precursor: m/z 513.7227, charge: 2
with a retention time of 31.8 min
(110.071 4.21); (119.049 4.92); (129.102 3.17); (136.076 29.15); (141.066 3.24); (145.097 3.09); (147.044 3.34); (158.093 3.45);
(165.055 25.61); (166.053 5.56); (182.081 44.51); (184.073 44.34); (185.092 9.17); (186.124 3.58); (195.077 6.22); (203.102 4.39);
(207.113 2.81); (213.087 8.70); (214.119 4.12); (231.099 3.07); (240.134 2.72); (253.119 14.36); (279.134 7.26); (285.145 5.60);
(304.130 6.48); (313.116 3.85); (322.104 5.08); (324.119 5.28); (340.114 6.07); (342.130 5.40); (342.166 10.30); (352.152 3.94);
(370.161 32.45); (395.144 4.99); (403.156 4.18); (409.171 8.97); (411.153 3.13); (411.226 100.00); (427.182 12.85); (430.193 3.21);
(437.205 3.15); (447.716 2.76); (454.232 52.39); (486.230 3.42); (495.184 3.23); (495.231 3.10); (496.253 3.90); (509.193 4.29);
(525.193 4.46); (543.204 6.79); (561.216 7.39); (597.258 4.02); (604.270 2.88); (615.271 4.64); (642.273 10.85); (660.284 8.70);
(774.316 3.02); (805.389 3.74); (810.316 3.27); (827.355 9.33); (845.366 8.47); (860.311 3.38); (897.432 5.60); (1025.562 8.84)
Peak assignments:
  182.08 y(1)
  253.12 y(2)
  231.10 b(2)
  561.22 b(5)
  660.28 b(6)
  845.37 b(8)
  213.09 b(2)-H2O
  342.13 b(3)-H2O
  543.20 b(5)-H2O
  642.27 b(6)-H2O
  827.36 b(8)-H2O
  203.10 a(2)
  430.19 internal ESNV
  136.08 immonium Y
Likeliest peptide: ETESNVNAY
Conf.: 99%
Modifications: none | Matched intensity: 26% | Backbone bonds with an ion: 5 of 8 | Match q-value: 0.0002 | Protein match: Protein FAM204A (FAM204A, Q9H8W3) | Taxon: Homo sapiens | Precursor neutral mass: 1025.431 Da | Residues whose order the peaks leave open: E1-T2, E3-N5

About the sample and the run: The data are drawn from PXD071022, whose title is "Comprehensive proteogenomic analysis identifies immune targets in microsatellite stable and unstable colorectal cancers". Taxonomy: Homo sapiens. Recorded for this sample: material: primary tumor tissue (rectum); clinical group: rectum adenocarcinoma; extract: HLA class I peptides (W6/32 immunoprecipitation). Take into account that no protease digestion was applied to these peptides. Spectra were acquired on Orbitrap Ascend.